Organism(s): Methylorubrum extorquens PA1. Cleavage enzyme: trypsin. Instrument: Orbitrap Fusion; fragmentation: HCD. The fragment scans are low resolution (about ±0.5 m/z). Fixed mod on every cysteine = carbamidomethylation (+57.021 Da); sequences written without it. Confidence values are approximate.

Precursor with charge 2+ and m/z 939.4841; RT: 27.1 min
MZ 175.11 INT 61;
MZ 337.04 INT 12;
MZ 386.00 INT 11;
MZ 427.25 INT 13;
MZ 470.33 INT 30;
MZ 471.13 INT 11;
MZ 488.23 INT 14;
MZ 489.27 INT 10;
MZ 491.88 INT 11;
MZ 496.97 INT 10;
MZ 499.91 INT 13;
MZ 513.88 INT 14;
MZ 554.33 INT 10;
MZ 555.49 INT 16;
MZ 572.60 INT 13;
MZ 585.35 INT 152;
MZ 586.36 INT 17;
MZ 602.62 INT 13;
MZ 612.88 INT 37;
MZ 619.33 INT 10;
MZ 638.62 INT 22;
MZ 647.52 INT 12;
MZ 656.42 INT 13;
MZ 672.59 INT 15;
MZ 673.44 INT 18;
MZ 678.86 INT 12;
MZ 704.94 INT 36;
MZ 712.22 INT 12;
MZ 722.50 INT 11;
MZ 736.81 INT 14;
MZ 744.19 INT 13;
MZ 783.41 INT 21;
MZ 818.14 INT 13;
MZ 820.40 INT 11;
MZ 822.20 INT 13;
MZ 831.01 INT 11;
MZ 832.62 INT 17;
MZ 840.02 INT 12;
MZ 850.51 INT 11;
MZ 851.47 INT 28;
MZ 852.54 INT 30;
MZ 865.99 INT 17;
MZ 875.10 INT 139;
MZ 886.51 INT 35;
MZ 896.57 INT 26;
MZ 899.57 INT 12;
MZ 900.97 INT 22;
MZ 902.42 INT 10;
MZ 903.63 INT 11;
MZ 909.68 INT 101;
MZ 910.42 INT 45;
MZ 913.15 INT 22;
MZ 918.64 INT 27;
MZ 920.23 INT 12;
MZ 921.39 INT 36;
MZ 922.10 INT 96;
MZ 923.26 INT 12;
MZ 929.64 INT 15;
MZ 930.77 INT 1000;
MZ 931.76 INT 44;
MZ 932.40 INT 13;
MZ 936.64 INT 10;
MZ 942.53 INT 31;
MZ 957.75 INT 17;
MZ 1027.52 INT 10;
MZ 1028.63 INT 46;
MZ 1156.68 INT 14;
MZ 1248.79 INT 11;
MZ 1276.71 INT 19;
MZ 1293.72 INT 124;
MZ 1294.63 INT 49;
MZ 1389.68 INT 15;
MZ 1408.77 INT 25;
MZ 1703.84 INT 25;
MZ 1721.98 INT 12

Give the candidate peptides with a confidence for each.
EALRDHQAANVALAGGER, 99%

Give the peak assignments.
175.11 [y1], 470.33 [b4], 585.35 [b5], 586.36 [b5 isotope], 673.44 [y7], 704.94 [y14^2+], 852.54 [b17^2+], 875.10 [y17^2+], 886.51 [y9], 921.39 [b8], 930.77 [precursor-H2O^2+], 1028.63 [y11], 1293.72 [y13], 1294.63 [y13 isotope], 1408.77 [y14], 1703.84 [b17]

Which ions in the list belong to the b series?
b4, b5, b8 and b17.

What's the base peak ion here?
That's precursor-H2O^2+ at m/z 930.77, in other words the whole peptide after loss of water.

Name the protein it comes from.
DUF305 domain-containing protein (BK022_10350, A0A1S1P4X6), residues 60 to 77.